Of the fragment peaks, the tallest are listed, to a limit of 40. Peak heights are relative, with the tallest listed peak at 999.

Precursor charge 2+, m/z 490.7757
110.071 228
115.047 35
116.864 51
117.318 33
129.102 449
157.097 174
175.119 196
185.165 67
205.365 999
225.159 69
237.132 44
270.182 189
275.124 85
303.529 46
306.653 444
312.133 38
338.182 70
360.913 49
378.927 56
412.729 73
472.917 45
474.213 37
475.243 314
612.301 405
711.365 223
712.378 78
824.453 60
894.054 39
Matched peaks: 175.119 (y1 +R), 338.182 (y2 +Y), 475.243 (y3 +H), 612.301 (y4 +H), 306.653 (y4++), 711.365 (y5 +V), 824.453 (y6 +L), 412.729 (y6++), 157.097 (b2 +GV), 270.182 (b3 +L), 129.102 (a2), 275.124 (internal HH), 110.071 (imm H)
Best candidate: GVLVHHYR [99%]
Mods: none
Formula: C45H69N15O10
Theoretical neutral mass: 979.5352 Da
Precursor error: +1.7 ppm
From protein: Sulfhydrogenase 2 subunit alpha (shyA, E7FHC4)
Residues: 339-346
Protein's organism: Pyrococcus furiosus
Stretches of unproven order: G1-V2

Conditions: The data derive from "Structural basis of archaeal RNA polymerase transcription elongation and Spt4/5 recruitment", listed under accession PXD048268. The sample was prepared from Pyrococcus furiosus. Sample conditions: material: His-tag affinity eluate from cell lysate; genotype: His-tagged rpoD (RNA polymerase subunit D); treatment: pulldown bait: His-tagged RNA polymerase; time: 12 hours growth; medium: half-strength SME with yeast extract, peptone, pyruvate; setting: 95 °C, anaerobic. Protein cleavage by trypsin. Mass spectrometer used: Q Exactive HF.